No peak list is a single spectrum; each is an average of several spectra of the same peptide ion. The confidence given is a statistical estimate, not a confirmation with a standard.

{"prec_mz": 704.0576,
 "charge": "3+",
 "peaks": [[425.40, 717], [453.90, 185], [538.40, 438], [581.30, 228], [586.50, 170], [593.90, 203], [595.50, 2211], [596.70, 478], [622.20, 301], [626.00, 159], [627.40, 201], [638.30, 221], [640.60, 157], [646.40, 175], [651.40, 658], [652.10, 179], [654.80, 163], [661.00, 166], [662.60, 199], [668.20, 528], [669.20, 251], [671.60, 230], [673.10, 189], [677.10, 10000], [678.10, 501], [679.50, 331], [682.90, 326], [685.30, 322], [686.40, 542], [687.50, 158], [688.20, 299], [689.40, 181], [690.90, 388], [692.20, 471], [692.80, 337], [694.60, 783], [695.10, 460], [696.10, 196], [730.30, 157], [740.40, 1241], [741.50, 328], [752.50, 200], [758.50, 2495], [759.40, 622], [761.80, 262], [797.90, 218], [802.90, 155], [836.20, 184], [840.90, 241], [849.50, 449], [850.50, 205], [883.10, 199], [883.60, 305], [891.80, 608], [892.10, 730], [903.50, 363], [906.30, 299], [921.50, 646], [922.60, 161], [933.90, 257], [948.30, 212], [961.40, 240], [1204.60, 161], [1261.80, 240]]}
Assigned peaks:
595.50	y_12++
627.40	b_6-H2O
677.10	y_13++
740.40	b_7-H2O
741.50	b_7-H2O isotope
752.50	y_7
758.50	b_7
759.40	b_7 isotope
849.50	y_8
850.50	y_8 isotope
892.10	y_17++
903.50	b_8-H2O
921.50	b_8
922.60	b_8 isotope
1204.60	b_11
1261.80	b_12
Best match: ITIPYGLYPDAGPPLVQAPK, 0.90
Formula: C101H156N22O27
Theoretical neutral mass: 2109.1510 Da
Backbone bonds with an ion: 6 of 19
Protein match: cAMP-independent regulatory protein pac2 (pac2, Q10294)
Protein positions: 186-205
Residues whose order the peaks leave open: I1-I3, P4-L7, P9-A11, P14-K20

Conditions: Sample organism: Schizosaccharomyces pombe. Fragmentation: CID. Fragment m/z values are accurate only to about 0.5.